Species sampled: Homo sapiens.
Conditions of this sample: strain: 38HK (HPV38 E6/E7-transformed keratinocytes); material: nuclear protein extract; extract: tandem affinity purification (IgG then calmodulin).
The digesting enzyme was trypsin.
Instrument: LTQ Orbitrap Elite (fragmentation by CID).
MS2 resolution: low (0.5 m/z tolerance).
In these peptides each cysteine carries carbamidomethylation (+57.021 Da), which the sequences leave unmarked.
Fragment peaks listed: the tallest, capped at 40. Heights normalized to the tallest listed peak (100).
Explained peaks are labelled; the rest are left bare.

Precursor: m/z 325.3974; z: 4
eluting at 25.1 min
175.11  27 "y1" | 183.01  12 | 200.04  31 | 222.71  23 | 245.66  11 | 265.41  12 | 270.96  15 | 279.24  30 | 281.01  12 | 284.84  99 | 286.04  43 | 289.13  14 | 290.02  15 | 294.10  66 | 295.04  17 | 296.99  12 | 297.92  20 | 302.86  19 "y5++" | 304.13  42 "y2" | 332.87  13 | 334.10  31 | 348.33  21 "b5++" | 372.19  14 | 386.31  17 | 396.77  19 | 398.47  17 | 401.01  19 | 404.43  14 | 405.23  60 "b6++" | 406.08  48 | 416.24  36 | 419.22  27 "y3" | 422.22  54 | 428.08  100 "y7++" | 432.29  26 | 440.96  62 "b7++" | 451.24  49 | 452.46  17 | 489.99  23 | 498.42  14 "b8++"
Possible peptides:
1. CHFIHNADER	99%
Modified residues: only the fixed ones; Calculated monoisotopic mass: 1297.5622 Da; Error: -1.3 ppm; Source protein: mRNA decay activator protein ZFP36L2 (ZFP36L2, P47974)